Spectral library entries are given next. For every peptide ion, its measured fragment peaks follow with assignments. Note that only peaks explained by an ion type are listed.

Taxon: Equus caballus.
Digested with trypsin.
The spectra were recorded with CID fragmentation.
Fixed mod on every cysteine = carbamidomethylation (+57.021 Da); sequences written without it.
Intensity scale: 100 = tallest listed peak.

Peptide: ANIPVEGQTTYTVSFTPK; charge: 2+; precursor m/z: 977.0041
70.064/13 (imm(P))
84.082/13 (imm(K-NH3))
86.095/5 (imm(L/I))
169.062/7 (b2-NH3)
186.088/45 (b2)
197.130/7 (internal PV)
244.168/21 (y2)
271.174/17 (a3)
299.169/24 (b3)
326.170/20 (internal PVE)
345.214/5 (y3)
396.220/8 (b4)
495.299/7 (b5)
579.312/15 (y5)
612.302/5 (internal PVEGQT)
624.331/13 (b6)
681.364/11 (b7)
818.910/9 (y15-H2O++)
827.919/100 (y15++)
884.453/6 (y16++)
942.493/7 (y8)
968.472/8 (parent-NH3++)
1043.532/8 (y9)
1272.646/5 (y11)
1329.667/20 (y12)
1330.663/23 (y12 M+1)
1356.662/5 (b13-H2O)
1458.691/7 (y13)
1654.823/21 (y15)
Confidence: very strong, 99%

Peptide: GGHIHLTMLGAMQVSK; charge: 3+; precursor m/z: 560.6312
84.080/15 (imm(K-NH3))
86.096/46 (imm(L/I))
104.052/100 (imm(M))
252.106/18 (b3)
358.693/42 (b7++)
417.227/10 (y8++)
482.744/6 (y9++)
502.256/6 (b5)
592.310/39 (y5)
663.347/13 (y6)
716.371/12 (b7)
720.378/38 (y7)
833.455/15 (y8)
964.512/8 (y9)
1017.517/7 (b10)
1065.532/5 (y10)
Confidence: very strong, 99%